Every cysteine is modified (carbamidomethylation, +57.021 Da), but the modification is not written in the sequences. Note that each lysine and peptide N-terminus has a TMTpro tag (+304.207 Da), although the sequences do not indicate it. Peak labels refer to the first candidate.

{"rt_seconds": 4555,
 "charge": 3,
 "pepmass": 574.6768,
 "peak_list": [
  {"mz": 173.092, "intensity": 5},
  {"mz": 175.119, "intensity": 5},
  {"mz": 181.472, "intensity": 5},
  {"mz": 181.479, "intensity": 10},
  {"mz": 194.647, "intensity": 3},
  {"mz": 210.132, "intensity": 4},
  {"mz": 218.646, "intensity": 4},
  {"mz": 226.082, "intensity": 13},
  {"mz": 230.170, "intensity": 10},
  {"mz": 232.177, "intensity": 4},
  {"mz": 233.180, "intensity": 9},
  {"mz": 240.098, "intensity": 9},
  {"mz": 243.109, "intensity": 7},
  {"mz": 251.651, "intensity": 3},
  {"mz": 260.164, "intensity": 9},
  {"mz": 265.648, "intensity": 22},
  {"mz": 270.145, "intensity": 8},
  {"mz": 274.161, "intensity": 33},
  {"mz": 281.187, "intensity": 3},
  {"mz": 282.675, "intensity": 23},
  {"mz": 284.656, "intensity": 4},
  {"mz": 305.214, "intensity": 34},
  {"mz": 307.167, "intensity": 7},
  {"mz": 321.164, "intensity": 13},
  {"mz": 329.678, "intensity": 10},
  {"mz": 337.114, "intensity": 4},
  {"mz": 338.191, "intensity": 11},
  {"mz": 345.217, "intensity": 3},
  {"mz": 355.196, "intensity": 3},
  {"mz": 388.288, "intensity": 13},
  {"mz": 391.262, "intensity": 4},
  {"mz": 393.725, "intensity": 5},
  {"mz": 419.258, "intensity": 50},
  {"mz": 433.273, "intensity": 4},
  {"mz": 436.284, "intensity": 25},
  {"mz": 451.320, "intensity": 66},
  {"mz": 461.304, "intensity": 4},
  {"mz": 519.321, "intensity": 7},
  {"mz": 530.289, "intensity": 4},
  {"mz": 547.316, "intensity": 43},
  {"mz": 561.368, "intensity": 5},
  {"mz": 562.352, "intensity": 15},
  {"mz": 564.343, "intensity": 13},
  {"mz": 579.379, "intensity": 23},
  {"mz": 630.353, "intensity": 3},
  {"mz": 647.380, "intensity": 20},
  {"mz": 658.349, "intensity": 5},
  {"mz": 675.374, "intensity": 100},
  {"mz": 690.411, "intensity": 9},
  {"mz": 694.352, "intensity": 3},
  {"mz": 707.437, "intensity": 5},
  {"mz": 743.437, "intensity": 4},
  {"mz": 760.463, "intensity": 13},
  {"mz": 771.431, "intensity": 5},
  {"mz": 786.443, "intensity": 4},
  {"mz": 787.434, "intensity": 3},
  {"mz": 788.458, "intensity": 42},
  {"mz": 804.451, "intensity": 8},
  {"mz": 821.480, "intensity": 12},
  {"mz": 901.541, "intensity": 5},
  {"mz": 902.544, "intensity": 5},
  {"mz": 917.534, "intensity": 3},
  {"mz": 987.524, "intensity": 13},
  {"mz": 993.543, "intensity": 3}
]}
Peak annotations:
243.109 → internal NQ
305.214 → whole tag
391.262 → a1
419.258 → b1
451.320 → y1
519.321 → a2
530.289 → b2-17
547.316 → b2
561.368 → y2-18
562.352 → y2-17
579.379 → y2
647.380 → a3
658.349 → b3-17
675.374 → b3
690.411 → y3-17
707.437 → y3
760.463 → a4
771.431 → b4-17
788.458 → b4
804.451 → y4-17
821.480 → y4
901.541 → b5
902.544 → b5 iso1
917.534 → y5-17
Call: NQQLINQQK (high)
Formula: C62[13C]14H130N18[15N]4O22; Calculated mass: 1721.0081 Da; Intensity explained: 60%; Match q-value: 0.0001; Organism: Mus musculus

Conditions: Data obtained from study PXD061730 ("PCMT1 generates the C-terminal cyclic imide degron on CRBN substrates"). The study covers Homo sapiens and Mus musculus. Protein cleavage by trypsin. Run on Orbitrap Eclipse, fragmented with HCD.